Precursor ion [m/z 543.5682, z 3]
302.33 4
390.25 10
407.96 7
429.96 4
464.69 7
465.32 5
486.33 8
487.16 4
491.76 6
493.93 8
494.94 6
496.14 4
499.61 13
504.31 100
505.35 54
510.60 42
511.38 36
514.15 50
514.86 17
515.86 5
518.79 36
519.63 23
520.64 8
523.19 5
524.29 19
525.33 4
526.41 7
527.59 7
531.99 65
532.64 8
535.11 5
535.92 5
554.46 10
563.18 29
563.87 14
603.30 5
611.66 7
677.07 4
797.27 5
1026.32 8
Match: KS[Phospho]LSDGEDNVNNTR (weak) or KSLS[Phospho]DGEDNVNNTR (weak)
The site of the modification is ambiguous.
Neutral mass: 1627.683 Da
Peak labels (best match): y3 = 390.25 | y4 = 504.31 | y5 = 603.30 | y5(2+) = 302.33 | b7 = 797.27 | b9 = 1026.32 | b10(2+) = 563.18 | y4-18 = 486.33 | b9-98(2+) = 464.69 | b10-18(2+) = 554.46 | b9(2+) or b10-98(2+) = 514.15 | precursor-98(3+) = 510.60

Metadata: Organism: Arabidopsis thaliana. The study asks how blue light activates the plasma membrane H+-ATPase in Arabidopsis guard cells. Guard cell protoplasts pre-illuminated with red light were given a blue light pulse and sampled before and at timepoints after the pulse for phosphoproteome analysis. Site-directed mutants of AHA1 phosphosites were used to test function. The protease used was trypsin. Data were collected on LTQ Orbitrap. Expect fragment mass errors of up to 0.5 m/z.